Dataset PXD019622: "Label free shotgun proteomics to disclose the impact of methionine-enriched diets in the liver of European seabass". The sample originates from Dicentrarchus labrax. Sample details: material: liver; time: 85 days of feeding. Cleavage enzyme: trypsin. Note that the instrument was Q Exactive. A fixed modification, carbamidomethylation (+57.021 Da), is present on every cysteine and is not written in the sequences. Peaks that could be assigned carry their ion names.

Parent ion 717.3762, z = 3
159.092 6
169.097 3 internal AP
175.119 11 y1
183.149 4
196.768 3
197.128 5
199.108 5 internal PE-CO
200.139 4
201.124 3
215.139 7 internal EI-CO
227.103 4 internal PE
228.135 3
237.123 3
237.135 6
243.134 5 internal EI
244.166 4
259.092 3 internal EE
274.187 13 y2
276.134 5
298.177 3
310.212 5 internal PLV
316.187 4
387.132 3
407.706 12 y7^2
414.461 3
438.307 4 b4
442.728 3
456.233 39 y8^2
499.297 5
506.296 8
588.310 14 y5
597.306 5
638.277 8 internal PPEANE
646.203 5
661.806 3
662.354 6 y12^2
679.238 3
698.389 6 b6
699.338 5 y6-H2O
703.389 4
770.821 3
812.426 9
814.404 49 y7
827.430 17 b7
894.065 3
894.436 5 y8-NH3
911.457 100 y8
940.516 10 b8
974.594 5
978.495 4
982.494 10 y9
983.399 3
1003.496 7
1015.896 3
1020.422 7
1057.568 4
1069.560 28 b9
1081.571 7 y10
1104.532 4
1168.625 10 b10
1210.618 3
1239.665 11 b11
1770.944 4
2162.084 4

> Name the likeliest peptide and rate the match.
KPLVMEEIEVAPPEANEVR
Assignment confidence: 0.99

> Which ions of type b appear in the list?
b4, b6, b7, b8, b9, b10 and b11.